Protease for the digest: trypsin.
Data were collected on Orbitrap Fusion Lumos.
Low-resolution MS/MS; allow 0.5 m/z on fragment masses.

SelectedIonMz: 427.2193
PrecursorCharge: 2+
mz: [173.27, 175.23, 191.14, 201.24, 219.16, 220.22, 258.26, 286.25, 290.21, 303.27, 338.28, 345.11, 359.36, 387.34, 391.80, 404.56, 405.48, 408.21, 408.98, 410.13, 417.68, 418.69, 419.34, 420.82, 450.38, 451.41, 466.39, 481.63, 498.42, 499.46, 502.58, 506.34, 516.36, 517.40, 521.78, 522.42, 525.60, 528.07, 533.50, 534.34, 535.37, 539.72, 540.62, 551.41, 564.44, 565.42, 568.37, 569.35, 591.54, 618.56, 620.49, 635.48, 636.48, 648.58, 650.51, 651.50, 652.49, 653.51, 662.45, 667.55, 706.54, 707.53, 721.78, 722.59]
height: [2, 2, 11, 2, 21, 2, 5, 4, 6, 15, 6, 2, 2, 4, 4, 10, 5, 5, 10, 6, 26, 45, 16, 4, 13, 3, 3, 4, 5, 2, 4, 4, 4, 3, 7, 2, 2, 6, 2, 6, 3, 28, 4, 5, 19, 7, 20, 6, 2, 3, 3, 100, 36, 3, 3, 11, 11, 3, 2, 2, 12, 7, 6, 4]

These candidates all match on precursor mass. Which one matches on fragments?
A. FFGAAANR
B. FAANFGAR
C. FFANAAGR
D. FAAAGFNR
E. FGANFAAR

Best fit: B
The number of matched b and y ions is 4 for A, 10 for B, 4 for C, 8 for D and 2 for E.

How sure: 99%
Fragment annotation: 175.23 y1+, 303.27 y3+, 450.38 y4+, 564.44 y5+, 635.48 y6+, 706.54 y7+, 219.16 b2+, 290.21 b3+, 551.41 b5+, 286.25 y3-NH3+, 201.24 b2-H2O+, 387.34 b4-NH3+, 534.34 b5-NH3+, 662.45 b7-NH3+, 191.14 a2+, 651.50 a7+, 418.69 p-H2O++, 451.41 y4+ iso1, 535.37 b5-NH3+ iso1, 565.42 y5+ iso1, 636.48 y6+ iso1